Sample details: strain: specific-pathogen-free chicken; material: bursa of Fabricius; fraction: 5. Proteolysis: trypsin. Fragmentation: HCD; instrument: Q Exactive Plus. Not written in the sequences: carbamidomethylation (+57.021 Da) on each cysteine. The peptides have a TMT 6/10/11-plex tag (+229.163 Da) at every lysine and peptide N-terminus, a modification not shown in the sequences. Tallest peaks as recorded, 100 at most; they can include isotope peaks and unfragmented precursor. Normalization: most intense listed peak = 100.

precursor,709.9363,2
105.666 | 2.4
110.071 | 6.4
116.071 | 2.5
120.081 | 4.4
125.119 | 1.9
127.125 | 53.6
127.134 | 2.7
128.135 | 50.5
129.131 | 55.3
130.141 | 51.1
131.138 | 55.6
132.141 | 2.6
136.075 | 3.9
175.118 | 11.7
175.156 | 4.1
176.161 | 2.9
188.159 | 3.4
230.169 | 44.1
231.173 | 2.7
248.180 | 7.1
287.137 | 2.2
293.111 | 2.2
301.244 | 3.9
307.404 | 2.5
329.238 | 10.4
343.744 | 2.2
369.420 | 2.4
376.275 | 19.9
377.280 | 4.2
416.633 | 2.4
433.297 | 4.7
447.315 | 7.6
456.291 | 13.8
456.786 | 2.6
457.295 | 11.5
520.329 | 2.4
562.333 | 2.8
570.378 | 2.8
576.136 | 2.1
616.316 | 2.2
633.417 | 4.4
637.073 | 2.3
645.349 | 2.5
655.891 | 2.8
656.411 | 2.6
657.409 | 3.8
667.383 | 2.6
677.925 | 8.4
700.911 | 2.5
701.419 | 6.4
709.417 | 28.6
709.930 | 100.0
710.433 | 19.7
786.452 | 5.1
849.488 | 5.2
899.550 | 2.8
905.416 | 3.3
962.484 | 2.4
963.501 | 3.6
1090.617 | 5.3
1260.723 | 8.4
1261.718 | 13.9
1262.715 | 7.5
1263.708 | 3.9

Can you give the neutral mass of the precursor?
In daltons, 1417.858, from (m/z − 1.00728) × 2.

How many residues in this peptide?
Number of residues: 9.

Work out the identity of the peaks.
376.275 (y1 +K), 433.297 (y2 +G), 520.329 (y3 +S), 633.417 (y4 +L), 849.488 (y6 +SE), 1090.617 (y8 +QI), 329.238 (b1 +V), 570.378 (b3 +QI), 657.409 (b4 +S), 786.452 (b5 +E), 899.550 (b6 +L), 301.244 (a1), 701.419 (prec-NH3²⁺), 709.930 (prec²⁺), 230.169 (tag ion), 127.125 (reporter ion), 127.134 (reporter ion), 128.135 (reporter ion), 129.131 (reporter ion), 130.141 (reporter ion), 131.138 (reporter ion), 132.141 (reporter ion M+1), 231.173 (tag ion M+1), 377.280 (y1 M+1), 710.433 (prec²⁺ M+1)

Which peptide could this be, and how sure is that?
VQISELSGK
Assignment confidence: almost certain, 99%
Other contenders: none